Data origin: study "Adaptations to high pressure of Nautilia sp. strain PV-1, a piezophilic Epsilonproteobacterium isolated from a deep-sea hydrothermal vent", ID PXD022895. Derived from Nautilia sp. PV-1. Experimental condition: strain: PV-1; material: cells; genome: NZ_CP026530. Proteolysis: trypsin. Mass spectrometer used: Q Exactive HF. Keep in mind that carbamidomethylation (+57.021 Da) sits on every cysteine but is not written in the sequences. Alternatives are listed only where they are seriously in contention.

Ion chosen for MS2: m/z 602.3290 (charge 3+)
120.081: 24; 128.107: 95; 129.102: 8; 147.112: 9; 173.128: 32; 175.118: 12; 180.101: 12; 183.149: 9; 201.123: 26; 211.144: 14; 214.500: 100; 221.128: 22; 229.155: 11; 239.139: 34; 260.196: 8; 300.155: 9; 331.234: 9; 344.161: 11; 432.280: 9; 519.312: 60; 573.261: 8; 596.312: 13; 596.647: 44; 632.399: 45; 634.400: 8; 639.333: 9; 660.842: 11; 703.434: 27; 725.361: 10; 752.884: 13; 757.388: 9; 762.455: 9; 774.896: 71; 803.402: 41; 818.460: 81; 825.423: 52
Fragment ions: 129.102 [y1-H2O], 147.112 [y1], 173.128 [a2], 201.123 [b2], 260.196 [y2], 300.155 [internal DAI], 331.234 [y3], 432.280 [y4], 519.312 [y5], 596.647 [parent-NH3^3+], 632.399 [y6], 703.434 [y7], 803.402 [b7], 818.460 [y8]
Proposed peptide: TVIM[Oxidation]LNDAIDAISTALK (prob. 99%)
PTMs: oxidation on M4
Chemical formula: C78H137N19O27S
Monoisotopic mass: 1803.9652 Da
Mass error: -0.0 ppm
Intensity explained: 42%